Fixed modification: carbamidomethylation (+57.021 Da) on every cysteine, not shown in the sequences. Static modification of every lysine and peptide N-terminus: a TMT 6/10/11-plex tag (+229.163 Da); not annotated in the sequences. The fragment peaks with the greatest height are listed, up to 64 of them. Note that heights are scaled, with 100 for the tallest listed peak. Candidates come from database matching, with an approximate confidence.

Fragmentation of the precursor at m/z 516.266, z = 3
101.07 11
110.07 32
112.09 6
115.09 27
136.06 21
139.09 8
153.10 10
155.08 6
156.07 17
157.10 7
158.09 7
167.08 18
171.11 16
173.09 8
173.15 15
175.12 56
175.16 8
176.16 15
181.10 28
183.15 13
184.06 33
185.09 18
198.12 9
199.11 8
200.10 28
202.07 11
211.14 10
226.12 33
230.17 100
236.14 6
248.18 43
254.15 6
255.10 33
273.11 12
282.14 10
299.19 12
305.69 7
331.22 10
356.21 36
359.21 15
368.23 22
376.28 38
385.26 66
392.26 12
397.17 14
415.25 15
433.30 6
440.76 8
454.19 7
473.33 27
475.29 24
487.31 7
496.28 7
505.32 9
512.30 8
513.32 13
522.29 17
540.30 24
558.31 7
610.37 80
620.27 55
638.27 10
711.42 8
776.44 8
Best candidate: S(ph)GPSPTTPQPLR (prob. 0.75); SGPSPTT(ph)PQPLR (prob. 0.15); SGPS(ph)PTTPQPLR (prob. 0.05)
Same sequence; the site is what is uncertain.
Source protein: Centrosomal protein of 170 kDa protein B (CEP170B, Q9Y4F5) | Position in protein: 969-980 | Taxon: Homo sapiens | Neutral mass: 1545.776 Da
Identified fragments under the best match:
101.07 11 imm(Q)
110.07 32 n/a
112.09 6 imm(R-NH3)
115.09 27 n/a
136.06 21 n/a
139.09 8 n/a
153.10 10 n/a
155.08 6 n/a
156.07 17 n/a
157.10 7 n/a
158.09 7 y1-NH3
167.08 18 n/a
171.11 16 n/a
173.09 8 n/a
173.15 15 n/a
175.12 56 y1
175.16 8 n/a
176.16 15 n/a
181.10 28 n/a
183.15 13 n/a
184.06 33 n/a
185.09 18 n/a
198.12 9 n/a
199.11 8 n/a
200.10 28 n/a
202.07 11 n/a
211.14 10 n/a
226.12 33 n/a
230.17 100 whole tag
236.14 6 n/a
248.18 43 n/a
254.15 6 n/a
255.10 33 n/a
273.11 12 n/a
282.14 10 internal-PSP
299.19 12 n/a
305.69 7 y5^2
331.22 10 n/a
356.21 36 y6^2
359.21 15 n/a
368.23 22 y3-NH3
376.28 38 n/a
385.26 66 y3
392.26 12 n/a
397.17 14 b1
415.25 15 n/a
433.30 6 n/a
440.76 8 n/a
454.19 7 b2
473.33 27 n/a
475.29 24 n/a
487.31 7 n/a
496.28 7 y4-NH3
505.32 9 n/a
512.30 8 n/a
513.32 13 y4
522.29 17 n/a
540.30 24 b4-H3PO4
558.31 7 n/a
610.37 80 y5
620.27 55 b4-H2O
638.27 10 b4
711.42 8 y6
776.44 8 n/a

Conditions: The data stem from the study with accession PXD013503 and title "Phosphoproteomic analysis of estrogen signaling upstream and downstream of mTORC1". Taxon: Homo sapiens. Sample conditions: strain: MCF-7; material: cells; mixed conditions: estrogen; estrogen plus rapamycin. Tandem mass spectra were obtained on Q Exactive.